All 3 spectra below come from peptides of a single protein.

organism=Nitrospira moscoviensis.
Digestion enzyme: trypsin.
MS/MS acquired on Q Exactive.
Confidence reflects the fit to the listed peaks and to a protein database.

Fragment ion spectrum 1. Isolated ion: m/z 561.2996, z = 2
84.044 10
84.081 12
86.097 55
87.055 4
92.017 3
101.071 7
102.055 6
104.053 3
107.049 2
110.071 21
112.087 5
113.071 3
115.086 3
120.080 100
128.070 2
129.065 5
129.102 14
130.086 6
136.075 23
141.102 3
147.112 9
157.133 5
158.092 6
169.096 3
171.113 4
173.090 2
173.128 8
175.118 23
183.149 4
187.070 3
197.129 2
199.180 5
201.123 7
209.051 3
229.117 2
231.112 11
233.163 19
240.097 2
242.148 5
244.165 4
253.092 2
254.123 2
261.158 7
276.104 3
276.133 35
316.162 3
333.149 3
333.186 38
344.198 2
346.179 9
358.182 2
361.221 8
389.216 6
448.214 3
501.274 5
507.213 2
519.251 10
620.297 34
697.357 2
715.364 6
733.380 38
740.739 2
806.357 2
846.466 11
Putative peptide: GAFILTADGTR (firm)
Fragment ions: 86.097 (imm L/I) | 101.071 (a2) | 112.087 (imm R-17) | 120.080 (imm F) | 129.065 (b2) | 158.092 (y1-17) | 173.090 (TA internal) | 175.118 (y1) | 187.070 (AD internal) | 233.163 (FI-28 internal) | 261.158 (FI internal) | 276.133 (b3) | 316.162 (y3-17) | 333.186 (y3) | 361.221 (a4) | 389.216 (b4) | 448.214 (y4) | 519.251 (y5) | 620.297 (y6) | 715.364 (y7-18) | 733.380 (y7) | 846.466 (y8)

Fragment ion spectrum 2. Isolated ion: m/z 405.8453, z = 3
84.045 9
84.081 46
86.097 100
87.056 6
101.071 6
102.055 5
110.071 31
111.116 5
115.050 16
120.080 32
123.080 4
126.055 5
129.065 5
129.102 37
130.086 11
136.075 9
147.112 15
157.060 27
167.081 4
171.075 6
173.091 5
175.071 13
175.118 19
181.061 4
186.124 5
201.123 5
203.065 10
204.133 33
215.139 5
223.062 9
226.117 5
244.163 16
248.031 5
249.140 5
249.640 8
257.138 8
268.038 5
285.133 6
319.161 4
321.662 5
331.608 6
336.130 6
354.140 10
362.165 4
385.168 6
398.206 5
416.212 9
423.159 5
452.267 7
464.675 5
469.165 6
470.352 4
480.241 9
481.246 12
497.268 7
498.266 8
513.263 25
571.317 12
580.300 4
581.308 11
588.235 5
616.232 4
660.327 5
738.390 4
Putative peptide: SDSEHFPPDGK (firm)
Fragment ions: 84.045 (imm E-18) | 84.081 (imm K-17) | 102.055 (imm E) | 110.071 (imm H) | 120.080 (imm F) | 129.102 (y1-18) | 130.086 (y1-17) | 147.112 (y1) | 175.071 (a2) | 186.124 (y2-18) | 203.065 (b2) | 204.133 (y2) | 257.138 (y5^2) | 319.161 (y3) | 321.662 (y6-18^2) | 336.130 (SEH-18 internal) | 354.140 (SEH internal) | 398.206 (y4-18) | 416.212 (y4) | 469.165 (DSEH internal) | 513.263 (y5) | 660.327 (y6)

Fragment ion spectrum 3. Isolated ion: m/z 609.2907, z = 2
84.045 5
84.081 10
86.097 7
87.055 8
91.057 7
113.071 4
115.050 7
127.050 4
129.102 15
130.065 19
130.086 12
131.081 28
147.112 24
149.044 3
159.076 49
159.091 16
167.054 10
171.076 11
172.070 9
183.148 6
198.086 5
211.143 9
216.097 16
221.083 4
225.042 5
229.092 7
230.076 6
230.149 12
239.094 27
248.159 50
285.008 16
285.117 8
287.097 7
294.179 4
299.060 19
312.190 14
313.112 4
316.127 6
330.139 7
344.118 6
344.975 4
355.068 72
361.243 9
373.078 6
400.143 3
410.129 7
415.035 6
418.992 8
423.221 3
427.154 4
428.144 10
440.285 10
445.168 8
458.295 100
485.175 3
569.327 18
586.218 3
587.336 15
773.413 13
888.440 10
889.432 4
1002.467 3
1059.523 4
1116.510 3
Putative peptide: TGGNDWEPLTK (firm)
Fragment ions: 84.045 (imm E-18) | 84.081 (imm K-17) | 86.097 (imm L/I) | 87.055 (imm N) | 115.050 (GG internal) | 129.102 (y1-18) | 130.086 (y1-17) | 131.081 (a2) | 147.112 (y1) | 159.076 (b2) | 159.091 (imm W) | 172.070 (GN internal) | 183.148 (PL-28 internal) | 198.086 (b3-18) | 211.143 (PL internal) | 216.097 (b3) | 229.092 (GGN internal) | 230.076 (ND internal) | 230.149 (y2-18) | 248.159 (y2) | 287.097 (GND internal) | 294.179 (PLT-18 internal) | 312.190 (PLT internal) | 313.112 (b4-17) | 316.127 (WE internal) | 330.139 (b4) | 344.118 (GGND internal) | 361.243 (y3) | 427.154 (b5-18) | 440.285 (y4-18) | 445.168 (b5) | 458.295 (y4) | 569.327 (y5-18) | 587.336 (y5) | 773.413 (y6) | 888.440 (y7)

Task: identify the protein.
Exo-alpha-sialidase (NITMOv2_0447, A0A0K2G7E8).

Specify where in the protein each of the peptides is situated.
GAFILTADGTR (13-23), SDSEHFPPDGK (302-312), TGGNDWEPLTK (320-330).

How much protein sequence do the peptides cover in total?
In residues: 33 of 393, or 8%.